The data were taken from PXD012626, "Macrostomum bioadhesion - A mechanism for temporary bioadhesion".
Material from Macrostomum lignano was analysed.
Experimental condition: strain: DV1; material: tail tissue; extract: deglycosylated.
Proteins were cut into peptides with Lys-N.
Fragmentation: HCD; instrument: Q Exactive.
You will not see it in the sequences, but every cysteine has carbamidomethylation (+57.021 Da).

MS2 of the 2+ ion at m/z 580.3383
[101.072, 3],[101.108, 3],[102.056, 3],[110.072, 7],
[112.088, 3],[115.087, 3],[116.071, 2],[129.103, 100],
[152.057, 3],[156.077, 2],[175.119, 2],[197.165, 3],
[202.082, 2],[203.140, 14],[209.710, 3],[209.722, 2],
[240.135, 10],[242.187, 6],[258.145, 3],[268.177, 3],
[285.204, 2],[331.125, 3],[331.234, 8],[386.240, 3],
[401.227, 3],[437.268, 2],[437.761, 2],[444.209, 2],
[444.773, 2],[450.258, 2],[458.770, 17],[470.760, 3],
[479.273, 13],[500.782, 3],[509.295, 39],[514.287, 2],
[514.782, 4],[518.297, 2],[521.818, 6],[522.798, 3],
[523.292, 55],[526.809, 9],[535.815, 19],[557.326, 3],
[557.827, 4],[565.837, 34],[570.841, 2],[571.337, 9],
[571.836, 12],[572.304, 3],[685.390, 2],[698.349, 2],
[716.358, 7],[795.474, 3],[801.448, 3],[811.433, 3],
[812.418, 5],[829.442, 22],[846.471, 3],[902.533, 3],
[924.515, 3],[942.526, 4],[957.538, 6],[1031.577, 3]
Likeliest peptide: KEKNSEIKLA, 0.99
Precursor mass error: +1.0 ppm; Order not shown by the fragments: N4-E6
Identified fragments: y(2) (203.140); y(3) (331.234); y(8) (902.533); y(9) (1031.577); b(2) (258.145); b(3) (386.240); b(6) (716.358); b(7) (829.442); b(8) (957.538); b(8)^2 (479.273); b(9)^2 (535.815); b(2)-H2O (240.135); b(6)-H2O (698.349); b(7)-H2O (811.433); b(7)-NH3 (812.418); b(8)-NH3^2 (470.760); b(9)-H2O^2 (526.809); a(1) (101.108); a(7) (801.448); precursor-H2O^2 (571.337); internal-NSE (331.125); internal-NSEI (444.209); immonium E (102.056); precursor-H2O^2+i (571.836)